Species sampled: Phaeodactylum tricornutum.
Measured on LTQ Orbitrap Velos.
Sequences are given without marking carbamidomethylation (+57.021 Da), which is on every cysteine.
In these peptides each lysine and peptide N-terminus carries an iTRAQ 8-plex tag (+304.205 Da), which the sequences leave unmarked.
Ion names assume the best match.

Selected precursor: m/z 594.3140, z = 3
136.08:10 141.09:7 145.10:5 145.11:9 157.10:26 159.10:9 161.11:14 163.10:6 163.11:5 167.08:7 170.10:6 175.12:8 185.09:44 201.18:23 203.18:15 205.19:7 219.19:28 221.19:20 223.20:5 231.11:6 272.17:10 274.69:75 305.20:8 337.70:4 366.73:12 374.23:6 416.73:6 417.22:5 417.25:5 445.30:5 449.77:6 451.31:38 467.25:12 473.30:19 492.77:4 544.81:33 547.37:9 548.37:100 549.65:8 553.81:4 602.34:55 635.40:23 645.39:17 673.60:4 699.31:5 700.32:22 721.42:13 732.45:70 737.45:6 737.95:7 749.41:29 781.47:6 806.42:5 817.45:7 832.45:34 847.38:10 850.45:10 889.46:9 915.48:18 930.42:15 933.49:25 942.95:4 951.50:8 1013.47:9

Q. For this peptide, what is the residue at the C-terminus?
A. K = lysine.

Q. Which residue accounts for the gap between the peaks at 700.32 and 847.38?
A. The match is phenylalanine (F): gap 147.06, residue mass 147.07.

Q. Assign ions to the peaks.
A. y1 +K = 451.31, y2 +P = 548.37, y2++ = 274.69, y3 +S = 635.40, y4 +P = 732.45, y4++ = 366.73, y5++ +T = 417.25, b3 +S[Phospho]VE = 700.32, b4 +F = 847.38, b2-H3PO4 = 473.30, b3-H3PO4 = 602.34, b4-H3PO4 = 749.41, b5-H3PO4 = 850.45, b5-H2O = 930.42, b6-H3PO4 = 951.50, internal-PS-CO = 157.10, internal-PS-H2O = 167.08, internal-PS = 185.09

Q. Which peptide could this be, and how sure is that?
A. S[Phospho]VEFTTPSPK
Assignment confidence: 0.99

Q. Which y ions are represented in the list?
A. y1, y2, y3, y4 and y5.

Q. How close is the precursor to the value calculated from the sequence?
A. Theory gives m/z 594.3163; the error is then -3.8 ppm.